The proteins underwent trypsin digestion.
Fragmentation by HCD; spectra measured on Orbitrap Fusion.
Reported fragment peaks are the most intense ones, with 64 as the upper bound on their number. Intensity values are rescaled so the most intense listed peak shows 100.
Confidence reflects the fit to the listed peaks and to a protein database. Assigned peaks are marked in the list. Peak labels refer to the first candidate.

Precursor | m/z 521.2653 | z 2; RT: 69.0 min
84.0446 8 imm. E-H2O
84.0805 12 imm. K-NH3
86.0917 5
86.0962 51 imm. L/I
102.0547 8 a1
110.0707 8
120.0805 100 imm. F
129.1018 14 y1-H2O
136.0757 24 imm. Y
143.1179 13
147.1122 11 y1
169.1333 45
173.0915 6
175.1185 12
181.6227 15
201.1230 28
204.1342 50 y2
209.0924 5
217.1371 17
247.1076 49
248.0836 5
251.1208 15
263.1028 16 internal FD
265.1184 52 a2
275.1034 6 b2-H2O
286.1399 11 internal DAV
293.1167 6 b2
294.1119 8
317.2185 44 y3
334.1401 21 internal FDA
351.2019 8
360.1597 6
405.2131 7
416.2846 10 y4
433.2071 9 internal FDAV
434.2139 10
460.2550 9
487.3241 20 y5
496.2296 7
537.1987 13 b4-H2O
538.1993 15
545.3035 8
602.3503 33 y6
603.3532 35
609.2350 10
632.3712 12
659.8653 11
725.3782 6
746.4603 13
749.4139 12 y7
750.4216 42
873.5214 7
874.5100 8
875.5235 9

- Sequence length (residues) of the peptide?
  Its length is 9 residues.

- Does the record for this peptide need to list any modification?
  No, none to report.

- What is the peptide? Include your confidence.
  #1 EYFDAVIGK - confident

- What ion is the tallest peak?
  Peak m/z 120.0805 -> imm. F: the immonium ion of phenylalanine.

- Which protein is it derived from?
  Glutamyl-tRNA(Gln) amidotransferase subunit B, chloroplastic/mitochondrial (GATB, Q9FV81), residues 399 to 407.

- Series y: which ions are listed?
  y1, y2, y3, y4, y5, y6 and y7.